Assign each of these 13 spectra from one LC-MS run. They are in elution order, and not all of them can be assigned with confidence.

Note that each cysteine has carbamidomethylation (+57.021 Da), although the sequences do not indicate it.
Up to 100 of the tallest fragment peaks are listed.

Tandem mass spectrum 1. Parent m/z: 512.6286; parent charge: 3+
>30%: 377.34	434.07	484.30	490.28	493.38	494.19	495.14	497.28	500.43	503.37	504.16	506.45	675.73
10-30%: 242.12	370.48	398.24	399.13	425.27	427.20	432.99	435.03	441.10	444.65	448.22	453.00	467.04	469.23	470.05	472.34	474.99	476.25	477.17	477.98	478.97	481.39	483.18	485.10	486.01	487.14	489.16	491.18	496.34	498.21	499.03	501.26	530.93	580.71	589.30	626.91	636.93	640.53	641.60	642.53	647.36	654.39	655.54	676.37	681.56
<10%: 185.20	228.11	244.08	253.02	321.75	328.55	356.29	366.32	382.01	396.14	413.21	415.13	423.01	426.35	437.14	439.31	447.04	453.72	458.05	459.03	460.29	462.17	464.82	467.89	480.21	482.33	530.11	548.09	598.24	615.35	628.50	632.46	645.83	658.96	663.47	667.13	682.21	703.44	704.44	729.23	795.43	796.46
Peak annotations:
  487.14 y5
  676.37 y13(2+)
  185.20 b2
  796.46 b8
  645.83 b13(2+)
  681.56 b14(2+)
Best match: ALRLSTPGPRPSGAR - 65%
Neutral mass: 1534.864 Da

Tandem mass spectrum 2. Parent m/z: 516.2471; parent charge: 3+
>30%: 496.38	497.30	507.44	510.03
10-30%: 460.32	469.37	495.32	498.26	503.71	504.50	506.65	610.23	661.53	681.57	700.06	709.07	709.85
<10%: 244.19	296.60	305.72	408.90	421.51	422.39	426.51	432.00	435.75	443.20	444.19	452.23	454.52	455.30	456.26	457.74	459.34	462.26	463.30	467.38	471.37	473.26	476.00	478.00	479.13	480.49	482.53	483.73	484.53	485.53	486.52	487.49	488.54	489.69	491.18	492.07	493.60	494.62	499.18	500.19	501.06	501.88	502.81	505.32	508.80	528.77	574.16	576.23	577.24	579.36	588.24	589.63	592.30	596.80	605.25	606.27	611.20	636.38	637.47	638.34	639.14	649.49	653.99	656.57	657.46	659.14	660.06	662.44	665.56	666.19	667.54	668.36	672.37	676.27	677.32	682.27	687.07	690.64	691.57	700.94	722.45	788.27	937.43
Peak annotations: no assignments
Best match: not identified
Neutral mass: 1545.719 Da

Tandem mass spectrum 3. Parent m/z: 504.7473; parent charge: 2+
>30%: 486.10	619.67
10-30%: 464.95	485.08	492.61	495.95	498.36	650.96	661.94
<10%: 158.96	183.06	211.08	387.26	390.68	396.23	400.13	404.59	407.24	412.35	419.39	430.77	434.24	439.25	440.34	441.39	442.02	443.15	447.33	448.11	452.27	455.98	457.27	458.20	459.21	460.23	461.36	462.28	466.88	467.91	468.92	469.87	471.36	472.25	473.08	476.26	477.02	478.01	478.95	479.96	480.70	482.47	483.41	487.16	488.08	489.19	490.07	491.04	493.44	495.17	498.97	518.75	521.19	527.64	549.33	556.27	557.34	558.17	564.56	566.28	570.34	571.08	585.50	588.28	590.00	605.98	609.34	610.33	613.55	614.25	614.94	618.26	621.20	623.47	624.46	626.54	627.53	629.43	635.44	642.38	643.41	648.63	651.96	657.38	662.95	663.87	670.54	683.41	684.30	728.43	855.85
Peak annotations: no assignments
Best match: no confident match
Neutral mass: 1007.480 Da

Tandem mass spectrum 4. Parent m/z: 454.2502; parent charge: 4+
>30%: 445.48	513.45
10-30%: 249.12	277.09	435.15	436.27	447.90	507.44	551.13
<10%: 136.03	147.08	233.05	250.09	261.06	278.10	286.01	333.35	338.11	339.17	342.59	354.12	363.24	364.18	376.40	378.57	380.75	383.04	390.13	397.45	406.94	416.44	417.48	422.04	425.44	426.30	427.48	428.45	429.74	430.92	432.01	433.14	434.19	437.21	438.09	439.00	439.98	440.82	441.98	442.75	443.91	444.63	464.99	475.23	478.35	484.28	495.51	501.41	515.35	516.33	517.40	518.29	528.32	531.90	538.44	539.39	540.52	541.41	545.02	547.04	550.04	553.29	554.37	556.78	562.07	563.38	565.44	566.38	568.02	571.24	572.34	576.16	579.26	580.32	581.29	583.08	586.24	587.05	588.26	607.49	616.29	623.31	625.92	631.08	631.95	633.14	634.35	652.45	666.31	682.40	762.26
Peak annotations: no assignments
Best match: unknown
Neutral mass: 1812.972 Da

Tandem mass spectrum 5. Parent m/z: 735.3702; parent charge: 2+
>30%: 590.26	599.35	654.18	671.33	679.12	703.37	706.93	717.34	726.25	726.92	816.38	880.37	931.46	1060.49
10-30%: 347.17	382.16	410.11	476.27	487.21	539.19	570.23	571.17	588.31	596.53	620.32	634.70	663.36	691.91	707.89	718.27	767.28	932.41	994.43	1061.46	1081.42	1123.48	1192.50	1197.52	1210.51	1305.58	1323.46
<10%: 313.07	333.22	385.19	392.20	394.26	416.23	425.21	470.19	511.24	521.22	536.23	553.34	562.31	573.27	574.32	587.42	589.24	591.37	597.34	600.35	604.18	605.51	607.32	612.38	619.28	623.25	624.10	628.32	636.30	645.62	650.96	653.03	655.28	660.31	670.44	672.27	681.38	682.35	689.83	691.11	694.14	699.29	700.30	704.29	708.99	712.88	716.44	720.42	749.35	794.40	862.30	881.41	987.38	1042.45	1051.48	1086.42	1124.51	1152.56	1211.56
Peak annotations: no assignments
Best match: unidentified
Neutral mass: 1468.726 Da

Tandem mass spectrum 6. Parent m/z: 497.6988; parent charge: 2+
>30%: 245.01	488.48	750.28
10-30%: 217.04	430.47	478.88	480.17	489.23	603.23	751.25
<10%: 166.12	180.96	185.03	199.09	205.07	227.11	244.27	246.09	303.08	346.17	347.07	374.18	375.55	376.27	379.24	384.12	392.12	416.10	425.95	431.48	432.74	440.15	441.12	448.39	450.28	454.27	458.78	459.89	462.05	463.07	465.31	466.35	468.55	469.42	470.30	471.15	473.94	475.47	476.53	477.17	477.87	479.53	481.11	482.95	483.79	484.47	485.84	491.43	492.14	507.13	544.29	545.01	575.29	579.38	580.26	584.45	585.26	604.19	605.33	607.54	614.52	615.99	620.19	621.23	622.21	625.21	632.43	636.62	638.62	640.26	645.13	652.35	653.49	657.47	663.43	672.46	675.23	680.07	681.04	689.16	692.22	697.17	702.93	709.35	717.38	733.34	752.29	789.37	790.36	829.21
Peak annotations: no assignments
Best match: unknown
Neutral mass: 993.383 Da

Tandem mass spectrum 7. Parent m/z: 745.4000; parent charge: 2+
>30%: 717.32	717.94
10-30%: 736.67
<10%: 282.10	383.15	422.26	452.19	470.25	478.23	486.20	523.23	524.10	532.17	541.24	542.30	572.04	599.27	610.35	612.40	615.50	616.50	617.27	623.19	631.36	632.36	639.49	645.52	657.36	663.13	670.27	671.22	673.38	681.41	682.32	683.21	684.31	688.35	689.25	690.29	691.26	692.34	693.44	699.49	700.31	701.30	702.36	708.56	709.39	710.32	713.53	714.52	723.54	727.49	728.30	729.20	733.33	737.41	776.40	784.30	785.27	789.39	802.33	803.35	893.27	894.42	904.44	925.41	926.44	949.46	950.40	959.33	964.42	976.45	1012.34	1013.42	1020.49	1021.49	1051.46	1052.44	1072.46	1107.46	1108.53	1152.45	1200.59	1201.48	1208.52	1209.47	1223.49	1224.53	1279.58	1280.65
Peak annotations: no assignments
Best match: not identified
Neutral mass: 1488.785 Da

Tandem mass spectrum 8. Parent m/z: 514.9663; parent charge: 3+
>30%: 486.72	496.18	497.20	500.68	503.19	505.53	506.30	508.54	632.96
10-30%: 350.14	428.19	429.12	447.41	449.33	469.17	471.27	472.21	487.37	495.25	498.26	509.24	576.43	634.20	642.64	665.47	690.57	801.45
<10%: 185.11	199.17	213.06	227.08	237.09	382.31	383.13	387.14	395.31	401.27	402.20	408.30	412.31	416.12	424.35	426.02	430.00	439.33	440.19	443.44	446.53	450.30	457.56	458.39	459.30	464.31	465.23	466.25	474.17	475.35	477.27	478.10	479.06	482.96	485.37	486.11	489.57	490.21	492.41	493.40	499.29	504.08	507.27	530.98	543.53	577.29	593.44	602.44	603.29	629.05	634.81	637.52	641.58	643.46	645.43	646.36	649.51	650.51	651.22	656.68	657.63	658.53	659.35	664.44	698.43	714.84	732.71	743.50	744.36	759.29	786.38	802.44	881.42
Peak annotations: no assignments
Best match: none found
Neutral mass: 1541.877 Da

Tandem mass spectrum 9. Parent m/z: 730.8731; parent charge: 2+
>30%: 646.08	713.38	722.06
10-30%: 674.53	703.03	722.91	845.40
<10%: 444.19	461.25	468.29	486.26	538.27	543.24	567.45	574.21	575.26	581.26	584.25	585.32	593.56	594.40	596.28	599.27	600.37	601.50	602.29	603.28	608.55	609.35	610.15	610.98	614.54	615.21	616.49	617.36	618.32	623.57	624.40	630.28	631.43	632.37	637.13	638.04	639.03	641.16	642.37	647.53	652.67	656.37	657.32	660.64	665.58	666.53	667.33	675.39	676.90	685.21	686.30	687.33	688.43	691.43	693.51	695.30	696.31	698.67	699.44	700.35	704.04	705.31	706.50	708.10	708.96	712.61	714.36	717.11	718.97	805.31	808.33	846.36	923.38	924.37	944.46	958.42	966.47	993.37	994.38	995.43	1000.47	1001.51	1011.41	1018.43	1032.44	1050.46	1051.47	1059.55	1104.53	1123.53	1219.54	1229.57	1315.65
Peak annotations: no assignments
Best match: unassigned
Neutral mass: 1459.732 Da

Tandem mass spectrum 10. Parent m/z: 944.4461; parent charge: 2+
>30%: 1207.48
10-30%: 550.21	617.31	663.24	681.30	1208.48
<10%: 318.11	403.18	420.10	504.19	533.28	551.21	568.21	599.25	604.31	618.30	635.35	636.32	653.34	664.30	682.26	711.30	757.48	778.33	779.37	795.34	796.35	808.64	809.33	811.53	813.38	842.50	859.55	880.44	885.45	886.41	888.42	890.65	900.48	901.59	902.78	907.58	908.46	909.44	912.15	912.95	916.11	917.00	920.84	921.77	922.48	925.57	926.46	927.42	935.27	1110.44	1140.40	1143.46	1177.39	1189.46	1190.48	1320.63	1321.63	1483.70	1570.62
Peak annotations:
  1207.48 y10
  1320.63 y11
  916.11 y15(2+)
  568.21 b5
  681.30 b6
  550.21 b5-18
  663.24 b6-18
  653.34 a6
  551.21 b5-18 iso1
  664.30 b6-18 iso1
  682.26 b6 iso1
  1208.48 y10 iso1
  1321.63 y11 iso1
Best match: GM[+15.9949]LSYIPPEM[+15.9949]FLESNK - 90%
Calculated mass: 1886.8794 Da; Error: -0.9 ppm; Matched intensity: 63%; Neutral mass: 1886.878 Da; Order not fixed by the main ion series: M2-Y5, P7-K16

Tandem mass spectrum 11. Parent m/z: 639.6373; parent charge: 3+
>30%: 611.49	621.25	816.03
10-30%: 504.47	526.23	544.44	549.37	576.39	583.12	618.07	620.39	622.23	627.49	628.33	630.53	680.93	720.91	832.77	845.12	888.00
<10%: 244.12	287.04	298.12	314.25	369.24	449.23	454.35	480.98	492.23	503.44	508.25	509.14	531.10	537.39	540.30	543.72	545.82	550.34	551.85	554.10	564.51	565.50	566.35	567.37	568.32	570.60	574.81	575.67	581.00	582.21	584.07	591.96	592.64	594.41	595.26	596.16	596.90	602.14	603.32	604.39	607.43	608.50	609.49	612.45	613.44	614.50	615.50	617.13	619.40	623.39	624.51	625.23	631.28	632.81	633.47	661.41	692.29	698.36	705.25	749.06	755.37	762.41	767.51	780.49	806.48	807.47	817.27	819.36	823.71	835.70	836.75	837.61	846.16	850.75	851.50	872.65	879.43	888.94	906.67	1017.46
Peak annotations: no assignments
Best match: not identified
Neutral mass: 1915.890 Da

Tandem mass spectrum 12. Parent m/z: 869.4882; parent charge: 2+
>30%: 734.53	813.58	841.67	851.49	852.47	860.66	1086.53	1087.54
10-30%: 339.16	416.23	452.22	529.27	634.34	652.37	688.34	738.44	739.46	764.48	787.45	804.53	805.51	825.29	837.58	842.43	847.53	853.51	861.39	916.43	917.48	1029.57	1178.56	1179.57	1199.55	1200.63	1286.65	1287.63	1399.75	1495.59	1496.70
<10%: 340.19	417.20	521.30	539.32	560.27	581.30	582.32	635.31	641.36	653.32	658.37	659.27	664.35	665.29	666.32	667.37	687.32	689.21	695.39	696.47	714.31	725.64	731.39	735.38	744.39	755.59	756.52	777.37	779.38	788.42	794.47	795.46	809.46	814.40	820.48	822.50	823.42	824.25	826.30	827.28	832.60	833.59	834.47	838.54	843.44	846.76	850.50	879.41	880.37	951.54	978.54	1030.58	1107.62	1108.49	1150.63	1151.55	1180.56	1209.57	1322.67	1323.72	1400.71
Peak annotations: no assignments
Best match: unknown
Neutral mass: 1736.962 Da

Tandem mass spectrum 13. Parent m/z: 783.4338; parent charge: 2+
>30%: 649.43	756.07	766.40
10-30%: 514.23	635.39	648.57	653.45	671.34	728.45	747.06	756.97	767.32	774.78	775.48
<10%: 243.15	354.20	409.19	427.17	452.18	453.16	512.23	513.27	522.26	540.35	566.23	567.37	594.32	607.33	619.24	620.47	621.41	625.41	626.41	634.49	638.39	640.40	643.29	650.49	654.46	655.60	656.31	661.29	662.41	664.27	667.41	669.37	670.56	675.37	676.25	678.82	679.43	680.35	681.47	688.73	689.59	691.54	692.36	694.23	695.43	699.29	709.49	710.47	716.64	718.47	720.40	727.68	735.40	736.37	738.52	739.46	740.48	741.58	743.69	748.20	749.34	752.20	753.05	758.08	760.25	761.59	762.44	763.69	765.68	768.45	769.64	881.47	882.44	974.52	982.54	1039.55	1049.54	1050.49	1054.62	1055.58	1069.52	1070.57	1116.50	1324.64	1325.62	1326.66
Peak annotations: no assignments
Best match: no peptide assigned
Neutral mass: 1564.853 Da

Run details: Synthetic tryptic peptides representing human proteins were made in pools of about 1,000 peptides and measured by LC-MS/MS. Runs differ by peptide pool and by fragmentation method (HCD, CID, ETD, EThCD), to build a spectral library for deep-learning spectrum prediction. Sample details: run type: standard; material: synthetic tryptic peptide pool. Tandem mass spectra were obtained on Orbitrap Fusion ETD by means of CID fragmentation. Low-resolution MS/MS; allow 0.5 m/z on fragment masses. Material: synthetic peptides.